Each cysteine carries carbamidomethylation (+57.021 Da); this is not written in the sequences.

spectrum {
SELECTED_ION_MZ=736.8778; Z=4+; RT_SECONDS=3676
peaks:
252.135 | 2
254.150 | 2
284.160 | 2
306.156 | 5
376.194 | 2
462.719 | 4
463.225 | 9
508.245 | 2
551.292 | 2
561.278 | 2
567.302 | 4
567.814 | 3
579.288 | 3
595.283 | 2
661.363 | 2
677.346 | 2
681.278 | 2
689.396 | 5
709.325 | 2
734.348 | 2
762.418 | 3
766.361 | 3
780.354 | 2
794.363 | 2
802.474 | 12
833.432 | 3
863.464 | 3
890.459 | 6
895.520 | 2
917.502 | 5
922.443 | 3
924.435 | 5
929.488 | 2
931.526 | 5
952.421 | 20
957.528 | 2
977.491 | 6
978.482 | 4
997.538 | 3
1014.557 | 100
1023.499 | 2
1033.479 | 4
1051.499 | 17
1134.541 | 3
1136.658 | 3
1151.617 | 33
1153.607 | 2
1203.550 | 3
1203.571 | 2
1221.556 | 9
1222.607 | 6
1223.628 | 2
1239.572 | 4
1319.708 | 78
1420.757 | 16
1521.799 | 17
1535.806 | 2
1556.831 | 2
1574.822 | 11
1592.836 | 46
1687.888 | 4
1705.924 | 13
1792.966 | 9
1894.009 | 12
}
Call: no reliable match
Neutral mass: 2943.482 Da

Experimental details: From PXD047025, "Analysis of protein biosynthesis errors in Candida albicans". The sample was prepared from Candida albicans. The sample: strain: T0; genotype: wild type; material: cells; medium: YPD; time: exponential phase (OD 1.0-1.5). enzyme=trypsin. Instrument = Q Exactive.